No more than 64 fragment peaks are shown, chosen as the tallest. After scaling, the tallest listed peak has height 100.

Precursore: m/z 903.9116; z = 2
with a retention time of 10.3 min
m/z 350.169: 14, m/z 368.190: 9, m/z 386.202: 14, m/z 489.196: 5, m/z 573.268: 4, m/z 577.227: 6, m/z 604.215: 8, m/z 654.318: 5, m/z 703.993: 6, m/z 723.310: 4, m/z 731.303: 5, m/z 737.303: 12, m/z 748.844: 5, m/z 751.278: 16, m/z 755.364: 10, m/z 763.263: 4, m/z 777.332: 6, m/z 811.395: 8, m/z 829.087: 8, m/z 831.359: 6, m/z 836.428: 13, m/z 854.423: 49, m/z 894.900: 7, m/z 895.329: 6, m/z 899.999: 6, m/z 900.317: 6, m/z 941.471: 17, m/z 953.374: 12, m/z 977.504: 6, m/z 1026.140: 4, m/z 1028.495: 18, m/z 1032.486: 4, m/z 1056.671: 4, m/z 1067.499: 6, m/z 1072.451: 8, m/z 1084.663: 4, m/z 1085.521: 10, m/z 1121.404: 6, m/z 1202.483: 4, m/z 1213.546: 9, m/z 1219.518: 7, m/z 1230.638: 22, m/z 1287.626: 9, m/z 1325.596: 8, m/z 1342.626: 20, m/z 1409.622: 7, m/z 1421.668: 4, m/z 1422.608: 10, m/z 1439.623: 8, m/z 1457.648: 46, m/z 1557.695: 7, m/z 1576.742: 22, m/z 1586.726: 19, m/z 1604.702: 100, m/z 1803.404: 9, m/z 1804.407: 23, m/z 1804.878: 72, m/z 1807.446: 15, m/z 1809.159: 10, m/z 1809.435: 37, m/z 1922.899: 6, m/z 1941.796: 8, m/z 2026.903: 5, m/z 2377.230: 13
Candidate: KEQPGNTVSSGQEDFPS
P(correct): 0.99
Other possibilities: none in contention
Modifications: none
Matched intensity: 46%
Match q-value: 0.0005
Protein match: Reticulon-4 (Rtn4, Q99P72)
Species: Mus musculus
Measured neutral mass: 1805.809 Da
Order not fixed by the main ion series: K1-Q3, P4-N6, Q12-E13, P16-S17
Peak assignments: y3 at 350.169, b3-H2O at 368.190, b3 at 386.202, int EDFP at 489.196, b6 at 654.318, b7 at 755.364, b8-H2O at 836.428, b8 at 854.423, prec-H2O²⁺ at 894.900, b9 at 941.471, y9 at 953.374, b10 at 1028.495, b11-H2O at 1067.499, b11 at 1085.521, b13-NH3 at 1325.596, b13 at 1342.626, b14-H2O at 1439.623, b14 at 1457.648, b15-H2O at 1586.726, b15 at 1604.702

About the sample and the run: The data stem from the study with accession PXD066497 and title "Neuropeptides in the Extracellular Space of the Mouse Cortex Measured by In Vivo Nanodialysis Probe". The sample material stems from Mus musculus. Undigested sample; no protease applied. Source instrument: timsTOF Pro.